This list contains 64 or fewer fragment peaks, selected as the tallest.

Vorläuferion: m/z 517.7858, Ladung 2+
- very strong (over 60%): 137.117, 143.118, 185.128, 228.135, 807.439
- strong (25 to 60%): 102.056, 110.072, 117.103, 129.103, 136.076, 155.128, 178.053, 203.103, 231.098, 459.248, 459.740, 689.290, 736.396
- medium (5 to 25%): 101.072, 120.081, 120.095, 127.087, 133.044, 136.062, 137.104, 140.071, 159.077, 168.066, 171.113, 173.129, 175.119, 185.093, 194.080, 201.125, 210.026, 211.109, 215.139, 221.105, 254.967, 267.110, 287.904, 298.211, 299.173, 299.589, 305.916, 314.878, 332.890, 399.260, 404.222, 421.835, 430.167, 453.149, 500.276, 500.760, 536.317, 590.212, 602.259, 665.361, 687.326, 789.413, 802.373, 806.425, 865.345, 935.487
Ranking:
1) VQAAEHTLR[+10.0083] (0.99)
Modified residues: a heavy SILAC label on R9; Error: +2.5 ppm; Explained intensity: 39%; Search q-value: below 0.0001; Protein match: Ubiquitin-like modifier-activating enzyme 5 (UBA5, Q9GZZ9); Location: 128-136; Residues whose order the peaks leave open: none
Marked peaks:
* 101.072 = Imm-Q
* 102.056 = Imm-E
* 110.072 = Imm-H
* 185.128 = y1
* 211.109 = b2-NH3
* 228.135 = b2
* 298.211 = y2
* 299.173 = b3
* 399.260 = y3
* 404.222 = y7++
* 459.248 = y8-H2O++
* 459.740 = y8-NH3++
* 536.317 = y4
* 665.361 = y5
* 736.396 = y6
* 807.439 = y7
* 935.487 = y8

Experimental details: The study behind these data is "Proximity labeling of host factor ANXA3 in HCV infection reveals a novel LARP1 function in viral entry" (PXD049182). Conditions of this sample: organism: Homo sapiens; hepatitis C virus; strain: Huh7.5; material: cell lysate streptavidin pull-down; extract: biotinylated proteins, streptavidin enrichment, in-gel trypsin digest. The protease used was trypsin. Fragmentation by HCD; spectra measured on Q Exactive.